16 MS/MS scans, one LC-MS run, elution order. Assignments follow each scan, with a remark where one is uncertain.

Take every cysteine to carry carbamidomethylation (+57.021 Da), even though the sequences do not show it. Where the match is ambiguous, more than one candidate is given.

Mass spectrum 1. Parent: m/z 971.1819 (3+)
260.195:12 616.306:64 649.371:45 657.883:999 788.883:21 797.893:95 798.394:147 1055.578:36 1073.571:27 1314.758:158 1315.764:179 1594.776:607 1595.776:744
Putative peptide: YDFIIIGGGIVGMSTAMHLIKVYPDAK picked at isotope +2 - 40% / another sequence or form - 60%
Precursor neutral mass: 2910.524 Da (M+2 peak)
Assignments: -

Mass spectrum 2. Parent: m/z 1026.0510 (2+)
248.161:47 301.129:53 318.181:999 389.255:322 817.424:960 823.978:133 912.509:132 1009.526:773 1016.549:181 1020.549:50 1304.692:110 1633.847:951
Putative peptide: IGFVPTMGNLHSGHAALVTK picked at isotope +1 - 90%
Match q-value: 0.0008
Protein match: Pantothenate synthetase (panC, Q88DW8)
Precursor neutral mass: 2050.087 Da (M+1 peak)
Residues whose order the peaks leave open: I1-F3, P5-M7, G8-L10, H11-V18, T19-K20
Assignments: b3 (318.181), y16 2+ (817.424), y16 (1633.847), parent-H2O 2+ (1016.549), y13 (1304.692), y10 (1020.549), y2 (248.161)

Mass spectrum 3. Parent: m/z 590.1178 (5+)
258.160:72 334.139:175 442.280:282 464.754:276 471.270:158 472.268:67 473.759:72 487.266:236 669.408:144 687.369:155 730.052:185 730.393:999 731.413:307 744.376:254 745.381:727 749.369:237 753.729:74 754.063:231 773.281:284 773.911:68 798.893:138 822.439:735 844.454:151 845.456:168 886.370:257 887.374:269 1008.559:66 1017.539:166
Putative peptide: IAHPLAGANTAWVPSPTAATLHALHYHK picked at isotope +1 - 90%
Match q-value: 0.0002
Protein match: Malate synthase G (glcB, Q88QX8)
Precursor neutral mass: 2945.553 Da (M+1 peak)
Residues whose order the peaks leave open: I1-A8, W12-V13, P16-K28
Assignments: y13 2+ (730.393), y15 2+ (822.439), b8 (731.413), b10-H2O 2+ (464.754), y13 3+ (487.266), b9 (845.456), b11 (1017.539), b10 2+ (473.759), y14 2+ (773.911)

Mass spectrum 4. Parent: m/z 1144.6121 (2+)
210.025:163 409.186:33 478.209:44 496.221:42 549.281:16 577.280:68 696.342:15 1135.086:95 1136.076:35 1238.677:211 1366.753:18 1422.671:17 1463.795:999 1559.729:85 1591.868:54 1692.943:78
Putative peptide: FFNSVTKPGAPAANVGLLEQAR picked at isotope +1 - 90%
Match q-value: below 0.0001
Protein match: Thiamine-phosphate synthase (thiE, Q88DP1)
Precursor neutral mass: 2287.210 Da (M+1 peak)
Residues whose order the peaks leave open: F1-N3, G9-A10, P11-R22
Assignments: y15 (1463.795), y12 (1238.677), parent-H2O 2+ (1135.086), y17 (1692.943), b5-H2O (577.280), y16 (1591.868), b4-H2O (478.209), b4 (496.221), b3 (409.186), y14 (1366.753), b6 (696.342)

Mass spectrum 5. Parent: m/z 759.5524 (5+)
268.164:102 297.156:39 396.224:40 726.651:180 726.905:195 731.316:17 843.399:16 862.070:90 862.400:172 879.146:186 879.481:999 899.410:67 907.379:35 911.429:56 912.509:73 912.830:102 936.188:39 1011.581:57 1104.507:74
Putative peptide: VTVNSDDPAYFGGYVTENFHALHTHLGMTEDQAR picked at isotope +1 - 60% / another sequence or form - 40%
Precursor neutral mass: 3792.726 Da (M+1 peak)
Assignments: y23 3+ M+1 (862.400), y23 3+ (862.070), y19 2+ (1104.507), b9 (899.410), b4-H2O (396.224), y8 (907.379), b7 (731.316)

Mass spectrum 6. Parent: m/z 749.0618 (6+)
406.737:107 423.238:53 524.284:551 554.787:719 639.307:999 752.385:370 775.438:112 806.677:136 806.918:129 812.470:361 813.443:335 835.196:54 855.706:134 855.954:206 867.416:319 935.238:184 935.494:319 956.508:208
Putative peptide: MRGHQAAKLDPLGLWQRPAPVDLSINHYGLTNADLDTTFR picked at isotope +1 - 50% / another sequence or form - 50%
Precursor neutral mass: 4488.327 Da (M+1 peak)
Assignments: y5 (639.307), b10 2+ (554.787), y4 (524.284), y6 (752.385), b22 3+ (813.443), y7 (867.416), y3 (423.238)

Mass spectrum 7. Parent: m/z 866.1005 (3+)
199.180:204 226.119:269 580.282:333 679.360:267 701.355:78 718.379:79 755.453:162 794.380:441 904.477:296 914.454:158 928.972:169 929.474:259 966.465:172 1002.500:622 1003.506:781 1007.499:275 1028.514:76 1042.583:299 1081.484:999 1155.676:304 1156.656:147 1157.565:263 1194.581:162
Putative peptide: IIDKAWDQGINFIDTADVYNAGR picked at isotope +1 - 90%
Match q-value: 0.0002
Protein match: Oxidoreductase (PP_3174, Q88I28)
Precursor neutral mass: 2595.280 Da (M+1 peak)
Residues whose order the peaks leave open: I1-F12, T15-A16, Y19-R23
Assignments: y10 (1081.484), y7 (794.380), y5 (580.282), y6 (679.360), a2 (199.180), y9 (966.465), y11 (1194.581), b12 2+ (701.355)

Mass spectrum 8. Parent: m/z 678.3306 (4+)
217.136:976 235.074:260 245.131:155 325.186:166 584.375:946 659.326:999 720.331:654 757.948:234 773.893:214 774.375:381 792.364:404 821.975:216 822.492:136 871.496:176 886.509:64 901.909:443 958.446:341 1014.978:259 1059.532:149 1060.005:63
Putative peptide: MLSM(ox)LFETGHPWLTFKDPCNLR picked at isotope +1 - 55% / M(ox)LSMLFETGHPWLTFKDPCNLR picked at isotope +1 - 5% / another sequence or form - 40%
The fragments leave the site open.
Precursor neutral mass: 2709.293 Da (M+1 peak)
Assignments for the leading candidate: y5 (659.326), a2 (217.136), y12 2+ (773.893), b2 (245.131), y17 2+ (1059.532)

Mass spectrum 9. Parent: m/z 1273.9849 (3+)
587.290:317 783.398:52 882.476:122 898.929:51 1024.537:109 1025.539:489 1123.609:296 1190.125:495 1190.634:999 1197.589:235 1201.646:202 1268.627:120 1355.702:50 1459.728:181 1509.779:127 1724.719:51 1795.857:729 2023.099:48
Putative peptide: GTQIGTGSVVPGQDNKLSIAVPMLDAAGDPILDGSGNPR picked at isotope +2 - 60% / another sequence or form - 40%
Precursor neutral mass: 3818.933 Da (M+2 peak)
Assignments: y18 (1795.857), y10 (1025.539), y6 (587.290), y12 (1197.589), y29 2+ (1459.728), b10-H2O (882.476), y13 (1268.627), b9-H2O (783.398), b21 (2023.099)

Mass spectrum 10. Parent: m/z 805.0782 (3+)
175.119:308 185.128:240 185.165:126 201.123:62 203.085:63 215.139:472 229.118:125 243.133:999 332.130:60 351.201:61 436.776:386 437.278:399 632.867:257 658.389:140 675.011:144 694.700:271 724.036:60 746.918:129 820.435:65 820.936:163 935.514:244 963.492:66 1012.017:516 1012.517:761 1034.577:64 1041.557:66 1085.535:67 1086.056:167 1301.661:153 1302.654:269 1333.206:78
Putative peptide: IEFPCDDYPIKVIGDTVVGFK picked at isotope +1 - 90%
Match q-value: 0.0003
Protein match: UPF0250 protein PP_4802 (PP_4802, Q88DM3)
Precursor neutral mass: 2412.213 Da (M+1 peak)
Residues whose order the peaks leave open: I1-E2, C5-K11, I13-V18, G19-K21
Assignments: b2 (243.133), y18 2+ M+1 (1012.517), y18 2+ (1012.017), a2 (215.139), y9 (935.514), y18 3+ (675.011), y19 2+ (1085.535), y17 2+ (963.492), y10 (1034.577), y3 (351.201), y19 3+ (724.036)

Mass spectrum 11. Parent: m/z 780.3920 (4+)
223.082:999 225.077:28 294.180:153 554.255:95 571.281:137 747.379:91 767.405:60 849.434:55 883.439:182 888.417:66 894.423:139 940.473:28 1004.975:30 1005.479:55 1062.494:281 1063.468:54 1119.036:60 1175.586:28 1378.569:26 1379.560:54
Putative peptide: ASNQGIPVILDDQSDAGQAYSDAVDRLLGK picked at isotope +2 - 60% / another sequence or form - 40%
Precursor neutral mass: 3117.539 Da (M+2 peak)
Assignments: y20 2+ (1062.494), y17 2+ (883.439), b6 (571.281), b6-NH3 (554.255), b8 (767.405), y21 2+ (1119.036), y19 2+ M+1 (1005.479), y24 3+ (849.434), y19 2+ (1004.975), y22 2+ (1175.586)

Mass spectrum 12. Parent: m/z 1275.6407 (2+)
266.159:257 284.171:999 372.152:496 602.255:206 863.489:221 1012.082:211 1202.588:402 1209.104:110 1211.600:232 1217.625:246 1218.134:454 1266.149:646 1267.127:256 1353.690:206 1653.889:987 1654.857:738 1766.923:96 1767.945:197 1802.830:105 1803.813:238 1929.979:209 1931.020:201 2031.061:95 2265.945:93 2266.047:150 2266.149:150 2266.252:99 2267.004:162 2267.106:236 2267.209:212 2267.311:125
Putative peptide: DQQFTYLGLQ(deam)TLYDRYFIHK - 85% / another sequence or form - 15%
Protein match: Ribonucleoside-diphosphate reductase (nrdA, Q88NM8)
Precursor neutral mass: 2549.267 Da
Residues whose order the peaks leave open: F4-T5, G8-D14, R15-I18
Assignments: y2 (284.171), y13 (1654.857), b3 (372.152), y19 2+ (1218.134), b19 2+ (1202.588), y2-H2O (266.159), parent-NH3 2+ (1267.127), b18 (2267.106), y6 (863.489), b5-H2O (602.255), y15 (1931.020), y14 (1767.945), y19-H2O 2+ (1209.104)

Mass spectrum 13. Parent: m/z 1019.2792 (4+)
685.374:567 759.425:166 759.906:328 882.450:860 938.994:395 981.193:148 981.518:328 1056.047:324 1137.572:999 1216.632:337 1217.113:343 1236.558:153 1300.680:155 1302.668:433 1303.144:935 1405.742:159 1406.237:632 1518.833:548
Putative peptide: TGVSLSTLGPGATNLVTASAYAYLGGMPMMM(ox)ITGQKPIKK picked at isotope +2 - 30% / TGVSLSTLGPGATNLVTASAYAYLGGMPMM(ox)MITGQKPIKK picked at isotope +2 - 15% / TGVSLSTLGPGATNLVTASAYAYLGGMPM(ox)MMITGQKPIKK picked at isotope +2 - 10% / another sequence or form - 45%
The fragments leave the site open.
Precursor neutral mass: 4073.088 Da (M+2 peak)
Assignments for the leading candidate: y20 2+ (1137.572), y16 2+ (882.450), y13 (1518.833), y24 2+ (1302.668), y17 2+ (938.994), y22 2+ (1216.632), y13 2+ (759.906), y19 2+ (1056.047), b8 (759.425)

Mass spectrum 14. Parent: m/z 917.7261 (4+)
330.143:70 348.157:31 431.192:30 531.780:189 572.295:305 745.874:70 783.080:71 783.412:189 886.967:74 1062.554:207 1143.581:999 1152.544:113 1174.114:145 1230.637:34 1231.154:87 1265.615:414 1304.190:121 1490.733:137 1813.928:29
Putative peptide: LLADCEAHIELPQPLITPYSM(ox)LPMDVQGALANK picked at isotope +3 - 60% / another sequence or form - 40%
Precursor neutral mass: 3666.875 Da (M+3 peak)
Assignments: y11 (1143.581), b11 (1265.615), y11 2+ (572.295), b13 (1490.733), b10 (1152.544), internal PYS-H2O (330.143), b13 2+ (745.874), internal PYS (348.157), b16 (1813.928)

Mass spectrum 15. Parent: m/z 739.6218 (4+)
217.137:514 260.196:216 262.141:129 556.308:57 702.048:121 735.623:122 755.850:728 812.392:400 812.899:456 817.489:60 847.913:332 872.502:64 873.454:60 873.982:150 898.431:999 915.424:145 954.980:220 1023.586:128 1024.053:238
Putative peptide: MISSQEVGTLITALGCGIGREEYNIDK picked at isotope +1 - 60% / another sequence or form - 40%
Precursor neutral mass: 2954.458 Da (M+1 peak)
Assignments: y16 2+ (898.431), y13 2+ (755.850), a2 (217.137), y14 2+ M+1 (812.899), y14 2+ (812.392), y15 2+ (847.913), y17 2+ (954.980), b9-H2O (915.424), y2 (262.141)

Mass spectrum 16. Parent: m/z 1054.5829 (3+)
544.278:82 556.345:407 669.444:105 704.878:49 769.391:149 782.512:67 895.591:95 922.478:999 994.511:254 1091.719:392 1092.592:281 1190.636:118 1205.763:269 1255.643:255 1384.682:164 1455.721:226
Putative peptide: MAAERPQPIPVFAEMSSINPVIILPGALAK picked at isotope +1 - 90%
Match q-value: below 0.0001
Protein match: 2,5-dioxovalerate dehydrogenase (PP_3602, Q88GW5)
Precursor neutral mass: 3160.727 Da (M+1 peak)
Residues whose order the peaks leave open: M1-I9, P10-V11, F12-A13, M15-I18, P20-V21, P25-K30
Assignments: y6 (556.345), y11 (1091.719), y12 (1205.763), b9 (994.511), b14 2+ (769.391), b11 (1190.636), y9 (895.591), internal PVFAE (544.278), y8 (782.512), b13 2+ (704.878)

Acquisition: This one is from Pseudomonas putida KT2440. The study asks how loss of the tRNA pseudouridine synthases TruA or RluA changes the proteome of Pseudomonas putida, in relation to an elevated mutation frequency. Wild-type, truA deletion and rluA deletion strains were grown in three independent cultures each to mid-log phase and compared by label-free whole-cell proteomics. Sample details: strain: PaW85 (KT2440 isogenic); material: whole cells; genotype: wild type; medium: M9 glucose + casamino acids; time: mid-log phase. Proteins were digested with trypsin. Acquisition was done on LTQ Orbitrap XL.